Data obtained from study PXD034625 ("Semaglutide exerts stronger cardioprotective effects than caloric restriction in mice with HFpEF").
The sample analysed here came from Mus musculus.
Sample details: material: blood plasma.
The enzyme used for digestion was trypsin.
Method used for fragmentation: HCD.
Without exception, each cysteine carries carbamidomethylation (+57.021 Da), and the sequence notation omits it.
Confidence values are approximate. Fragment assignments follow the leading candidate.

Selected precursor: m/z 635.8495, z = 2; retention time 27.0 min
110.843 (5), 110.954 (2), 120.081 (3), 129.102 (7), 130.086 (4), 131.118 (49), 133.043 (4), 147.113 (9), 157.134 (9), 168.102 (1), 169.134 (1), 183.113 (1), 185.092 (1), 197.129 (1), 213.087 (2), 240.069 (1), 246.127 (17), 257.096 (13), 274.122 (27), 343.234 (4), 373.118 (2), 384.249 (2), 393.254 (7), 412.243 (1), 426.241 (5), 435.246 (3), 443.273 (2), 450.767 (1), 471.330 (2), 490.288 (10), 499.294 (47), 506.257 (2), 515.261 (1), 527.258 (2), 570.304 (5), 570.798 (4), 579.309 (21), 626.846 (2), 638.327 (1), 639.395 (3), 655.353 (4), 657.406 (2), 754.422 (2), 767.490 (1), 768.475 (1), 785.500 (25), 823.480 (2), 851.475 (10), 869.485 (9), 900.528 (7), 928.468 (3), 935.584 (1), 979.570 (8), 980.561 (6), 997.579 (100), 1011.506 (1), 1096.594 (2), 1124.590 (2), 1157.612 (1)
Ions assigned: 147.113 y1+ +K | 343.234 y3+ +PV | 471.330 y4+ +K | 785.500 y7+ +GTR | 393.254 y7++ | 900.528 y8+ +D | 450.767 y8++ | 997.579 y9+ +P | 499.294 y9++ | 1157.612 y10+ +C | 579.309 y10++ | 274.122 b2+ +LC | 928.468 b8+ | 1124.590 b10+ +PV | 129.102 y1-H2O+ | 130.086 y1-NH3+ | 767.490 y7-H2O+ | 768.475 y7-NH3+ | 384.249 y7-H2O++ | 979.570 y9-H2O+ | 980.561 y9-NH3+ | 490.288 y9-H2O++ | 570.304 y10-H2O++ | 570.798 y10-NH3++ | 246.127 a2+ | 1096.594 a10+ | 626.846 precursor-H2O++ | 169.134 internal PV-CO | 185.092 internal PD-CO | 197.129 internal PV | 213.087 internal PD | 373.118 internal CPD | 443.273 internal GTRK | 527.258 internal PDGTR | 655.353 internal PDGTRK | 133.043 imm. C(cam)
Putative peptide: LCPDGTRKPVK (confident, 99%)
Calculated mass: 1269.6863 Da; Precursor error: -1.5 ppm; Cleavages seen: 7 of 10; Measured neutral mass: 1269.684 Da